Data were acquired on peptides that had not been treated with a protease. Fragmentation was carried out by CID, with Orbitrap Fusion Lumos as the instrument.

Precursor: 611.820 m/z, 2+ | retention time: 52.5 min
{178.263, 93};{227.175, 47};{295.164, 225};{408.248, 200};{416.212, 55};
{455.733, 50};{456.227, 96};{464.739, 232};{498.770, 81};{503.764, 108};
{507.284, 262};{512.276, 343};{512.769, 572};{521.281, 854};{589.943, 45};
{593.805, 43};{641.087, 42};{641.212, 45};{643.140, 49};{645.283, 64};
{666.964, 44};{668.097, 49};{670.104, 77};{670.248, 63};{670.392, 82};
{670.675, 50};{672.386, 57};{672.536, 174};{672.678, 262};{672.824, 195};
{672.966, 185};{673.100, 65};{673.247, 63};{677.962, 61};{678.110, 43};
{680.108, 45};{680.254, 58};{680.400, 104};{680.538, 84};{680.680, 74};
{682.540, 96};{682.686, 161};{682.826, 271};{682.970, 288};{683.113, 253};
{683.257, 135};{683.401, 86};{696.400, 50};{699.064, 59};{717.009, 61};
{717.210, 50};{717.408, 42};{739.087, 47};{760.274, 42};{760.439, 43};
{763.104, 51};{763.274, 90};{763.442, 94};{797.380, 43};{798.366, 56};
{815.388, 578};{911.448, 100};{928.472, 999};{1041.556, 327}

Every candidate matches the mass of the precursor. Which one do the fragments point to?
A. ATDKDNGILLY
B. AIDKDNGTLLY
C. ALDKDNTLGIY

ATDKDNGILLY, candidate A.

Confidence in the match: 99%
Interpreted peaks: IL internal 227.18; y2+ 295.16; y3+ 408.25; b4+ 416.21; b9-H2O++ 455.73; b9-NH3++ 456.23; b9++ 464.74; b10-H2O++ 512.28; b10-NH3++ 512.77; b10++ 521.28; b6+ 645.28; b8-H2O+ 797.38; b8-NH3+ 798.37; b8+ 815.39; b9-NH3+ 911.45; b9+ 928.47; b10+ 1041.56